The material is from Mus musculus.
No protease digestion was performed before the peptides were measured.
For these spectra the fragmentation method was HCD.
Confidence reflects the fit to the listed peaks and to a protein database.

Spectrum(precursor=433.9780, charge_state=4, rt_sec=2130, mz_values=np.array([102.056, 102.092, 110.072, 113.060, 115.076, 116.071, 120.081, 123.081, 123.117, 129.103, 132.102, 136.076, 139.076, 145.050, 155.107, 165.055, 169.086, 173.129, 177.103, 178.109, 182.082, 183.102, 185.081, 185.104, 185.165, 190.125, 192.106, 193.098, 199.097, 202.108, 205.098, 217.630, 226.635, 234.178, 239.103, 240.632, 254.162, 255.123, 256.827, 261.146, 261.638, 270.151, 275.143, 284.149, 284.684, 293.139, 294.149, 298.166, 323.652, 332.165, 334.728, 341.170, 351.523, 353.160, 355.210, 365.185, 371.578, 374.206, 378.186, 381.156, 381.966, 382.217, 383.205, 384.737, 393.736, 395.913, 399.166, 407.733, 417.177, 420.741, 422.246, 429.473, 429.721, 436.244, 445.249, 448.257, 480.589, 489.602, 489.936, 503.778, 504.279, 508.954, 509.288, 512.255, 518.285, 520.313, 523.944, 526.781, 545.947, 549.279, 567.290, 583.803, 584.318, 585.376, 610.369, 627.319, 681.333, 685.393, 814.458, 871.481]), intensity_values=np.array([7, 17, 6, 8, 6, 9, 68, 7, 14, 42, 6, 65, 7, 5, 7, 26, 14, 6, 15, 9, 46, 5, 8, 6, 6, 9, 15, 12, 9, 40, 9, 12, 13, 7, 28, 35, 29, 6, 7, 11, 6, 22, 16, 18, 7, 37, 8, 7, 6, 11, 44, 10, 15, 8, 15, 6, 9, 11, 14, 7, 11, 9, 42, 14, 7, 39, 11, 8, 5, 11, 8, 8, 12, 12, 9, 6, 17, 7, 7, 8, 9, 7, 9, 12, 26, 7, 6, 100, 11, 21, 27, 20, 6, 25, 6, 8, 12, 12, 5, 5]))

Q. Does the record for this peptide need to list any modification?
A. None to report.

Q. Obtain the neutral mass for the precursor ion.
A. 1731.883 Da [(m/z − 1.00728) × 4].

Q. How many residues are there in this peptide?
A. Length: 15 residues.

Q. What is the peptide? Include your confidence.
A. PREPSNPDRLKGFGY
Probability correct: 99%

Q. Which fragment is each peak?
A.
ion	m/z
immonium E	102.056
immonium F	120.081
immonium Y	136.076
int GF-CO	177.103
y1	182.082
b3-H2O 2+	183.102
b3 2+	192.106
int GF	205.098
y2	239.103
b4 2+	240.632
b2	254.162
b5-H2O 2+	275.143
b5 2+	284.149
b6-H2O 2+	332.165
b6 2+	341.170
y9 3+	351.523
a3	355.210
b3	383.205
y7 2+	420.741
precursor-H2O 4+	429.473
precursor-NH3 4+	429.721
y9 2+	526.781
y14 3+	545.947
b5-H2O	549.279
b5	567.290
y10 2+	583.803
int PDRLK	610.369
y11 2+	627.319
b6	681.333

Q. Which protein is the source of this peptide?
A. Eukaryotic translation initiation factor 4B (Eif4b, Q8BGD9), residues 127 to 141.

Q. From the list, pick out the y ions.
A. y1, y2, y7, y9, y10, y11 and y14.